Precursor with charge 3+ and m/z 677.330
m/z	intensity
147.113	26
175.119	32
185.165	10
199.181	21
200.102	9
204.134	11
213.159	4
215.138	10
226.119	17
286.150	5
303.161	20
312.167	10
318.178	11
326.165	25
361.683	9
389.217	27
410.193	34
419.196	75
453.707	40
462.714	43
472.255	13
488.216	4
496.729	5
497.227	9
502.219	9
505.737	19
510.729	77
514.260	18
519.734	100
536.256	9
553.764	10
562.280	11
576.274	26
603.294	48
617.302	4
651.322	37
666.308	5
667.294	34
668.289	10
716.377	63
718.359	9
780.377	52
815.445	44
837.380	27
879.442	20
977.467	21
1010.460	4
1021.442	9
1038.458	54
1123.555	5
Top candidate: ELRDHADSNIVIMM(ox)AGNK, probability 0.80; or ELRDHADSNIVIM(ox)MAGNK, probability 0.20
Same sequence; the site is what is uncertain.
Peaks accounted for for the leading candidate: b9++ = 519.734, b9-H2O++ = 510.729, b7++ = 419.196, y7-CH4SO = 716.377, b9 = 1038.458, y7 = 780.377, y6-CH4SO = 603.294, y8-CH4SO = 815.445, b8++ = 462.714, b8-H2O++ = 453.707, b5 = 651.322, y6 = 667.294, b7-H2O++ = 410.193, b7 = 837.380, y4 = 389.217, y1 = 147.113, b10++ = 576.274, b5++ = 326.165, y8 = 879.442, b4 = 514.260, y5-CH4SO = 472.255, y3 = 318.178, internal IV-CO = 185.165, a2 = 215.138, y5 = 536.256, b6++ = 361.683, b9-NH3 = 1021.442, a9 = 1010.460, b11-NH3++ = 617.302, internal IV = 213.159

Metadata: The analysed material came from Arabidopsis thaliana. Conditions of this sample: strain: Col-0; material: roots; treatment: naphthyl acetic acid; dose: 5 µM; time: 3 days after treatment (17 days growth); medium: 0.3x Murashige and Skoog, 1% sucrose, liquid; extract: anti-GFP co-immunoprecipitation of crosslinked microsomes. Protease: trypsin. MS/MS acquired on Q Exactive.